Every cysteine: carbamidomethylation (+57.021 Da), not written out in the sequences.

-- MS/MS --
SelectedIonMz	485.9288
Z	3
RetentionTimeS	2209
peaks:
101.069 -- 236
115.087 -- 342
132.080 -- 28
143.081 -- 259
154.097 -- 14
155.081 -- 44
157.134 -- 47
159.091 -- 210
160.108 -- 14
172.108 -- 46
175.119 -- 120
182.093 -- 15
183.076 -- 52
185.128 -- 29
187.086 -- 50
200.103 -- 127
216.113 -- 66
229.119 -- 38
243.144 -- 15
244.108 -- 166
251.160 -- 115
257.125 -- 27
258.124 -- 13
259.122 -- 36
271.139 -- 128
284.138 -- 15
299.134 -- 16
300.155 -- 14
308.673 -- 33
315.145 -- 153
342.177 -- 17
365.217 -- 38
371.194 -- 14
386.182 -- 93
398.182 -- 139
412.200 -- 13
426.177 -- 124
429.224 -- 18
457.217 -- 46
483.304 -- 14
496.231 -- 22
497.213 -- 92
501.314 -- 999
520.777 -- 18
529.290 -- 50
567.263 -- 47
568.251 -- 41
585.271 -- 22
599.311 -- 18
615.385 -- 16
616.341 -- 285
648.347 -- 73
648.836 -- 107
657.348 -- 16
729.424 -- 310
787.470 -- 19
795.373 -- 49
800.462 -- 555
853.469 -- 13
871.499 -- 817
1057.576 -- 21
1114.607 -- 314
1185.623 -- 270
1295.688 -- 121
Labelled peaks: y1 = 175.119 | y4 = 501.314 | y4(2+) = 251.160 | y5 = 616.341 | y5(2+) = 308.673 | y6 = 729.424 | y6(2+) = 365.217 | y7 = 800.462 | y8 = 871.499 | y9 = 1057.576 | y9(2+) = 529.290 | y10 = 1114.607 | y12(2+) = 657.348 | b2 = 143.081 | b3 = 271.139 | b4 = 342.177 | b6 = 585.271 | y4-18 = 483.304 | y5-17 = 599.311 | y9-17(2+) = 520.777 | y12-18 = 1295.688 | y12-18(2+) = 648.347 | y12-17(2+) = 648.836 | b6-18 = 567.263 | b6-17 = 568.251 | a2 = 115.087 | a3 = 243.144 | internal AL-28 = 157.134 | internal AQ-28 = 172.108 | internal AL = 185.128 | internal AQ = 200.103 | internal GW-28 = 216.113 | internal LD = 229.119 | internal GW = 244.108 | internal QAG = 257.125 | internal WA = 258.124 | internal ALD = 300.155 | internal AGW = 315.145 | internal AALD = 371.194 | internal AGWA = 386.182 | Q immonium = 101.069 | W immonium = 159.091
Rank 1: AAQAGWAALDPTKR
Confidence: near certain, 99%
PTMs: none
Formula: C64H102N20O19
Monoisotopic mass: 1454.7630 Da
Share of listed intensity explained: 85%
Bonds covered: 10 of 13
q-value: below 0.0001
Source protein: aldehyde dehydrogenase (NAD(+)) (SMACR_03900, A0A8S8ZNS5)
Measured neutral mass: 1454.765 Da

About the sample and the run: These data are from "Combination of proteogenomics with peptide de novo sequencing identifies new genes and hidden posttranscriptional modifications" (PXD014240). Derived from Sordaria macrospora. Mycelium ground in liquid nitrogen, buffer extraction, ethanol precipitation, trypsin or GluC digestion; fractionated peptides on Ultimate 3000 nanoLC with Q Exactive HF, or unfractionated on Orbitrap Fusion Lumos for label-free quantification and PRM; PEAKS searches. Conditions of this sample: strain: R19027 (wild type); genotype: wild type; genome: PRJNA391581; material: mycelium; time: 7 days; medium: BMM liquid medium; method: trypsin digestion, pH 8. Digestion of the proteins employed trypsin.